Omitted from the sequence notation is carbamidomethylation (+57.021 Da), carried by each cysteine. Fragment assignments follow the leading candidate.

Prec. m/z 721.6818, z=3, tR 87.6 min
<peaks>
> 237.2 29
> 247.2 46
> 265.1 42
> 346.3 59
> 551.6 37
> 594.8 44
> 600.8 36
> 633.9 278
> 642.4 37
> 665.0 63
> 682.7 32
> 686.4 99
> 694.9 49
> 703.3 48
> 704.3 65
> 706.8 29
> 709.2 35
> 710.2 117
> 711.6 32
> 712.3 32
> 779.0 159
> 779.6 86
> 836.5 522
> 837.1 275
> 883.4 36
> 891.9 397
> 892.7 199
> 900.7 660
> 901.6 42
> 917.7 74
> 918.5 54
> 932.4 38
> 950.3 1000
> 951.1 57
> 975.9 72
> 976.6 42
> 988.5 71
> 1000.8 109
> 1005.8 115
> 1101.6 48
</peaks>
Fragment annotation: 642.4 (y5), 917.7 (y8), 988.5 (y9), 1101.6 (y10), 551.6 (y10++), 665.0 (y12++), 779.0 (y14++), 836.5 (y15++), 900.7 (y16++), 600.8 (y16+++), 950.3 (y17++), 633.9 (y17+++), 1000.8 (y18++), 265.1 (b2), 247.2 (b2-H2O), 346.3 (b3-H2O), 932.4 (b8-NH3), 237.2 (a2), 891.9 (y16-H2O++ or y16-NH3++), 918.5 (y8 isotope)
Peptide call: YTVQDIDNIIASTSSHENR (confidence 0.99)
Modifications: none
Precursor mass error: -0.2 ppm
Share of listed intensity explained: 71%
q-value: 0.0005
Organism: Saccharomyces cerevisiae
Neutral mass: 2162.024 Da
Order not fixed by the main ion series: I6-D7, N8-I9, S12-S14, S15-R19

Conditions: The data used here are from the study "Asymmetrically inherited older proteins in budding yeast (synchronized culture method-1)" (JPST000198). The sample under study is from Saccharomyces cerevisiae. Recorded for this sample: material: mother cells; treatment: alpha-factor synchronization; time: one cell cycle after G1 release; fraction: fraction 4. Digested with trypsin. The mass spectrometer was LTQ Orbitrap. MS2 resolution: low (0.5 m/z tolerance).